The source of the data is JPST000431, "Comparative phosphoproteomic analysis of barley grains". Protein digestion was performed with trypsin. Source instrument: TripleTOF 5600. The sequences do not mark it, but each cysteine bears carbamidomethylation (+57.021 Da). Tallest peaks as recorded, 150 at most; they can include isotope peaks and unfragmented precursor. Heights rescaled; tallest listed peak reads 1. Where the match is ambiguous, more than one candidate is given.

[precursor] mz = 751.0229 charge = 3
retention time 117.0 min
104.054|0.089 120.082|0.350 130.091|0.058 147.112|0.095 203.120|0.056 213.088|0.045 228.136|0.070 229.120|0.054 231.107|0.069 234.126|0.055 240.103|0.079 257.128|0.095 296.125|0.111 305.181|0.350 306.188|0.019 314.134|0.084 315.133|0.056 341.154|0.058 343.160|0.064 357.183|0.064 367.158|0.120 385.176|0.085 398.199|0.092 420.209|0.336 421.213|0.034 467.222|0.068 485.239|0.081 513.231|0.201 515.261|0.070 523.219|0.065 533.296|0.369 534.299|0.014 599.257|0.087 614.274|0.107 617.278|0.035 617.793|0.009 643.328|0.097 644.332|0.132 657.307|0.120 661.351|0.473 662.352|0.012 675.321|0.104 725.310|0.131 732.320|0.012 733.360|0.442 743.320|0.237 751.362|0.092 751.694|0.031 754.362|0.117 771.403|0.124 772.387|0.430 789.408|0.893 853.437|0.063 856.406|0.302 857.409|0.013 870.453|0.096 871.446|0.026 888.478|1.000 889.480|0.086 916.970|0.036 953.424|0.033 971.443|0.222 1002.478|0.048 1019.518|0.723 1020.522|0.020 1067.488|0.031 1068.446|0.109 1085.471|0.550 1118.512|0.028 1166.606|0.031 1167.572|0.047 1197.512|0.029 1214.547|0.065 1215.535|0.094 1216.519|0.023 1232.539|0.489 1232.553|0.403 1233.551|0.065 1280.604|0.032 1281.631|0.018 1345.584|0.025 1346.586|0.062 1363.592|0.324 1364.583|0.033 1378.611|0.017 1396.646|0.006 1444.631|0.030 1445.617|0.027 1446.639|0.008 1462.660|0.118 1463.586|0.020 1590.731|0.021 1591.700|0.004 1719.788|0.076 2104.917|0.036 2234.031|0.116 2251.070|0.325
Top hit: DPTAQTEIDNFMVQQLDGTK
Chance of being right: 0.50
Also possible: DPTAQTELDNFMVQQLDGTK - 0.50
The sequence fits with Ile and with Leu.
Observed mass: 2250.047 Da
Interpreted peaks (first sequence): {"104.054": "immonium M", "120.082": "immonium F", "147.112": "y1", "213.088": "b2", "228.136": "int. VQ", "229.120": "int. ID", "296.125": "b3-H2O", "305.181": "y3", "306.188": "y3 iso1", "314.134": "b3", "343.160": "int. IDN", "367.158": "b4-H2O", "385.176": "b4", "420.209": "y4", "421.213": "y4 iso1", "485.239": "a5", "513.231": "b5", "533.296": "y5", "534.299": "y5 iso1", "614.274": "b6", "644.332": "y6-NH3", "661.351": "y6", "662.352": "y6 iso1", "725.310": "b7-H2O", "743.320": "b7", "771.403": "y7-H2O", "772.387": "y7-NH3", "789.408": "y7", "856.406": "b8", "857.409": "b8 iso1", "870.453": "y8-H2O", "871.446": "y8-NH3", "888.478": "y8", "889.480": "y8 iso1", "953.424": "b9-H2O", "971.443": "b9", "1002.478": "y9-NH3", "1019.518": "y9", "1020.522": "y9 iso1", "1068.446": "b10-NH3", "1085.471": "b10", "1166.606": "y10", "1214.547": "b11-H2O", "1215.535": "b11-NH3", "1232.539": "b11", "1233.551": "b11 iso1", "1345.584": "b12-H2O", "1363.592": "b12", "1378.611": "y12-NH3", "1444.631": "b13-H2O", "1462.660": "b13", "1590.731": "b14", "2104.917": "b19"}